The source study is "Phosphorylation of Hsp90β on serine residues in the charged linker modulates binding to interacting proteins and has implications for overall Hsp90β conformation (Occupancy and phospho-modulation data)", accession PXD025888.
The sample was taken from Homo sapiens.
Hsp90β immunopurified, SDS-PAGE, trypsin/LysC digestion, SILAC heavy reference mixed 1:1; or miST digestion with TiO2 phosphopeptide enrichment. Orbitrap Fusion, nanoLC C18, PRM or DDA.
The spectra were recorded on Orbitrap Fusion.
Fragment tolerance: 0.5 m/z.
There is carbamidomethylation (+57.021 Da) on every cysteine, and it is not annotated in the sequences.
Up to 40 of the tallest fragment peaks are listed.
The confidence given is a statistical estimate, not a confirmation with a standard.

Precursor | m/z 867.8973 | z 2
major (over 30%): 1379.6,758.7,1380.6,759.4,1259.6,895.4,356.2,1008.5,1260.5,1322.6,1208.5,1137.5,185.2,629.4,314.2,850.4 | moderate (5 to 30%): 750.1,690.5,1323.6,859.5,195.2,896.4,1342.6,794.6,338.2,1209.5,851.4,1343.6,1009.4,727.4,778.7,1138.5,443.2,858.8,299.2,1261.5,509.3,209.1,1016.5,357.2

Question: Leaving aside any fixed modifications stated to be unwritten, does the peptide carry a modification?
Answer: Yes, it has a heavy SILAC label on R14.

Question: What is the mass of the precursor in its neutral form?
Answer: The calculation (m/z − 1.00728) × 2 returns 1733.780 Da.

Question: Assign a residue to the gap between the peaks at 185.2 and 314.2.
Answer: The spacing comes out at 129.0. That corresponds to glutamate (E), residue mass 129.0.

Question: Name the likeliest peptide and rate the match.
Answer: FAHGNAELHEWEER(+10.01) (confidence 99%)

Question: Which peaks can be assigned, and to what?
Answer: y1 = 185.2 | y2 = 314.2 | b3-H2O = 338.2 | b3 = 356.2 | b3 isotope = 357.2 | y3 = 443.2 | b5-H2O = 509.3 | y4 = 629.4 | y11 2+ = 690.5 | b7 = 727.4 | y12-H2O 2+ = 750.1 | y12 2+ = 758.7 | y13 2+ = 794.6 | p-H2O 2+ = 858.8 | y6 = 895.4 | y6 isotope = 896.4 | y7 = 1008.5 | y7 isotope = 1009.4 | y8 = 1137.5 | y8 isotope = 1138.5 | y9 = 1208.5 | y9 isotope = 1209.5 | y10 = 1322.6 | y10 isotope = 1323.6 | y11 = 1379.6 | y11 isotope = 1380.6